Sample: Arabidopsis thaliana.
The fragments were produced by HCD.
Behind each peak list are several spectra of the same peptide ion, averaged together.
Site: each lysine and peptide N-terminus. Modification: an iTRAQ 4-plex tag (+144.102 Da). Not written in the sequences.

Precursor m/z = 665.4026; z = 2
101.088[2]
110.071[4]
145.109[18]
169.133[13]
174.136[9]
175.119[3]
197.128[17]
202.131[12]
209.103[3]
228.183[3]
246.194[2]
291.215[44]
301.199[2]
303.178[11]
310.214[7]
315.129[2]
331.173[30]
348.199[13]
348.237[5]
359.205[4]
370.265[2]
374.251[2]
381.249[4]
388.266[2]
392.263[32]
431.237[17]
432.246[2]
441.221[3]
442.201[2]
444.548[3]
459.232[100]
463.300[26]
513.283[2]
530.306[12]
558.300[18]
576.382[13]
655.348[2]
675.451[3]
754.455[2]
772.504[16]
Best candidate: GEQVPVIATK, probability 0.99
Modified residues: only the fixed ones
Matched intensity: 88%
Protein match: Magnesium-chelatase subunit ChlI-1, chloroplastic (CHLI1, P16127)
Position in protein: 168-177
Order taken from the database: none
Ion assignments: 145.109 whole tag, 169.133 int(VP-CO), 174.136 a1, 197.128 int(VP), 202.131 b1, 291.215 y1, 303.178 a2, 310.214 int(PVI), 331.173 b2, 374.251 y2-H2O, 381.249 int(PVIA), 392.263 y2, 431.237 a3, 432.246 a3 isotope, 441.221 b3-H2O, 442.201 b3-NH3, 459.232 b3, 463.300 y3, 530.306 a4, 558.300 b4, 576.382 y4, 655.348 b5, 675.451 y5, 772.504 y6